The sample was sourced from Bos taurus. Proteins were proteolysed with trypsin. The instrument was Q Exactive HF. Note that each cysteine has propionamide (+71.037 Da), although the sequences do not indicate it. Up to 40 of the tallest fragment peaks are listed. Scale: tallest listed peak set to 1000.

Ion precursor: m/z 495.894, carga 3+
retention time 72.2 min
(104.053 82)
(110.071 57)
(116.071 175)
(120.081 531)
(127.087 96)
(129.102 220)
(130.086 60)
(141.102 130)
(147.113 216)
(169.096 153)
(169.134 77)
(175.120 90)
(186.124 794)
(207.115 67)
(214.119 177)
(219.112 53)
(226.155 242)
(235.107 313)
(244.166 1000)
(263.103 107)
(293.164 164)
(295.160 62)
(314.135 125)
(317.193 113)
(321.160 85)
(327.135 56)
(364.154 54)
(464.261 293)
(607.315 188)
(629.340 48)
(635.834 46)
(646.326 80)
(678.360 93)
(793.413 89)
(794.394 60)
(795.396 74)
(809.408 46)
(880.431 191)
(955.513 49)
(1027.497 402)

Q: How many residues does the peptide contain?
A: Length: 13 residues.

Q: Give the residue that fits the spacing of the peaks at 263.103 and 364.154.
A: The separation is 101.051, consistent with threonine (T) at residue mass 101.048.

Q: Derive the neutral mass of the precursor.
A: The value is 1484.660 Da, the product of (m/z − 1.00728) and 3.

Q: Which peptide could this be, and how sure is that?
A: DFTPTDMAE(me)FAAR
Estimated probability: 0.90

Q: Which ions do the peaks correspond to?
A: 175.12 -> y1 +R; 317.19 -> y3 +AA; 464.26 -> y4 +F; 607.32 -> y5 +E(me); 678.36 -> y6 +A; 809.41 -> y7 +M; 263.10 -> b2 +DF; 364.15 -> b3 +T; 295.16 -> y5-18^2+; 235.11 -> a2; 314.14 -> int PTD; 104.05 -> imm(M); 120.08 -> imm(F)

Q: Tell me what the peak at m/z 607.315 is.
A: m/z 607.315 is assigned as y5, that is, the last 5 residues (EFAAR), charge 1+.

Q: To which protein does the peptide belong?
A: 3-ketoacyl-CoA thiolase, mitochondrial (ACAA2, Q3T0R7), residues 26 to 38.

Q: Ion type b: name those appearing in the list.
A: b2 and b3.